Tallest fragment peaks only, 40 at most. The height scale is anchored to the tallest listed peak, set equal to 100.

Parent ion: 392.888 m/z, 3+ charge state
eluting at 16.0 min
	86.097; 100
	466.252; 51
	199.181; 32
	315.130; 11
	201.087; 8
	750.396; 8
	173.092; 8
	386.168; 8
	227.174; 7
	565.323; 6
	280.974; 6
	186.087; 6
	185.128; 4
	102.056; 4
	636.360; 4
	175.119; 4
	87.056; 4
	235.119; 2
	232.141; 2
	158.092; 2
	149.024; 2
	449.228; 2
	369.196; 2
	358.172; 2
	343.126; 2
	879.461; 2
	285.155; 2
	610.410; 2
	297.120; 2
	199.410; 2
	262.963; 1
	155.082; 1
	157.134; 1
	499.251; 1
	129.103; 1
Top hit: IIAENAVPHGR
Posterior probability: 99%
Modified residues: none
Monoisotopic mass: 1175.6411 Da
Bond coverage: 9 of 10
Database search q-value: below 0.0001
Precursor neutral mass: 1175.642 Da
Fragment ions: y1 at 175.119; y2 at 232.141; y3 at 369.196; y4 at 466.252; y5 at 565.323; y6 at 636.360; y7 at 750.396; y8 at 879.461; b2 at 227.174; y1-NH3 at 158.092; y4-NH3 at 449.228; a2 at 199.181; int IA-CO at 157.134; int AE-CO at 173.092; int IA at 185.128; int NA at 186.087; int AE at 201.087; int PH at 235.119; int NAV at 285.155; int AEN-H2O at 297.120; int AEN at 315.130; int AENA at 386.168; L/I immonium at 86.097; N immonium at 87.056; E immonium at 102.056

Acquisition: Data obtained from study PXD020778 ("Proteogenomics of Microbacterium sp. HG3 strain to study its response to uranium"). The sample is from Microbacterium sp. Sample details: strain: HG3. Enzyme used for proteolysis: trypsin. What were the spectra measured on? Q Exactive HF.